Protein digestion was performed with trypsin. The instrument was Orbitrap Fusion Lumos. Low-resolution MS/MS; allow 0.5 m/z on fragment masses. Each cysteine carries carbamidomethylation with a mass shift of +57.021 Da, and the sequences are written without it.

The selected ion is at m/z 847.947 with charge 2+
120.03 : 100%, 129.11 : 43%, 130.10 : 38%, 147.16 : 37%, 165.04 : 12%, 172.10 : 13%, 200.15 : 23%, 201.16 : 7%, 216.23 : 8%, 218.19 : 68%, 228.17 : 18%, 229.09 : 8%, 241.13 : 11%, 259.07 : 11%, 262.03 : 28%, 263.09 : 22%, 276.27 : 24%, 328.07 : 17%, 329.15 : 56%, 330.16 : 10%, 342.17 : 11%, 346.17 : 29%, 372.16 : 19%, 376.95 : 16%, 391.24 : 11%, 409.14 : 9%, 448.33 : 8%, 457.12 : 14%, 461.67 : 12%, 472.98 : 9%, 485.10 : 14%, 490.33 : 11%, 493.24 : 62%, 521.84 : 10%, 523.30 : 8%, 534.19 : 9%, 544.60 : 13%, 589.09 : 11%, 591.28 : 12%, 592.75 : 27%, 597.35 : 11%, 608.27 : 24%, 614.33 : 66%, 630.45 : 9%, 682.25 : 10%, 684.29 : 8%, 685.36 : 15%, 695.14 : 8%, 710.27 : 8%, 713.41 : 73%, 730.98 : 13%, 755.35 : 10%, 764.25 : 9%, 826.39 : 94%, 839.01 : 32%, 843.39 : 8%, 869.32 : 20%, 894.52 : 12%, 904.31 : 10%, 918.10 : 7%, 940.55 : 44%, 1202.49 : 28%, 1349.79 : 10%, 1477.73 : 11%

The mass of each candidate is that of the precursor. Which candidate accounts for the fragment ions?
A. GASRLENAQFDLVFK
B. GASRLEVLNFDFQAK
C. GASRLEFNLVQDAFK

Answer: B

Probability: 0.99
Annotated peaks:
imm(F)	120.03
b2	129.11
y1	147.16
y2-H2O	200.15
b3	216.23
y2	218.19
y3-H2O	328.07
y3-NH3	329.15
y3	346.17
b4	372.16
a5	457.12
b5	485.10
y4	493.24
y5-NH3	591.28
b6-NH3	597.35
y5	608.27
b6	614.33
a7	685.36
b7	713.41
y6	755.35
b8	826.39
prec-H2O²⁺	839.01
y7	869.32
b9	940.55
b11	1202.49
b12	1349.79
b13	1477.73